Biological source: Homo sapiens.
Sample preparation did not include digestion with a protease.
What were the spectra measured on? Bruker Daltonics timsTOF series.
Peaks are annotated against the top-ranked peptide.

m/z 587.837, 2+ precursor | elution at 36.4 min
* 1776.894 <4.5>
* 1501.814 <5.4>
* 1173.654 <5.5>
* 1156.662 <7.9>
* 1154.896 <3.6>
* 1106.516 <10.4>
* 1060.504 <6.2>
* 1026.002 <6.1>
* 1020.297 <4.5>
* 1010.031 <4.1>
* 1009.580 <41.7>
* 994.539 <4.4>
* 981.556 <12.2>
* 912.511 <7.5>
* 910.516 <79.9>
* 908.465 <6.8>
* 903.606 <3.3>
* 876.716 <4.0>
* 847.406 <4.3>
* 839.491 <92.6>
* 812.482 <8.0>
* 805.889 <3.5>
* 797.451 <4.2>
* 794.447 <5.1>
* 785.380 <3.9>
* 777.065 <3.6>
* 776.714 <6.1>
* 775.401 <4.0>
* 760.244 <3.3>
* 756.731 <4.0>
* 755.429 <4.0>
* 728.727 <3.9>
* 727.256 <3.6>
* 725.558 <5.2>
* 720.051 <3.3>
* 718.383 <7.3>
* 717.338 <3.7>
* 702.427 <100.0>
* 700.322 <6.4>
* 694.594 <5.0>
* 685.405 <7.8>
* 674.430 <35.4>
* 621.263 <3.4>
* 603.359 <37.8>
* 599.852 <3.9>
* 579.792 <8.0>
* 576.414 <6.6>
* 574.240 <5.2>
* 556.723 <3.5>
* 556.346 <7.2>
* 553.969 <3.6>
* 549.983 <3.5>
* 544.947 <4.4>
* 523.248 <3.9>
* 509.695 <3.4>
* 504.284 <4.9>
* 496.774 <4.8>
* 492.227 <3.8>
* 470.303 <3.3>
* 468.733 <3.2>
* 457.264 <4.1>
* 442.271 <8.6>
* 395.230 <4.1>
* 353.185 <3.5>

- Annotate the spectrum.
  504.284 [b4]; 603.359 [b5]; 702.427 [b6]; 839.491 [b7]; 910.516 [b8]; 1009.580 [b9]; 685.405 [b6-17]; 496.774 [b9-17^2]; 674.430 [a6]

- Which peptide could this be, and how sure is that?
  RYLAVVHAVF (0.99)

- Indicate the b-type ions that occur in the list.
  b4, b5, b6, b7, b8 and b9.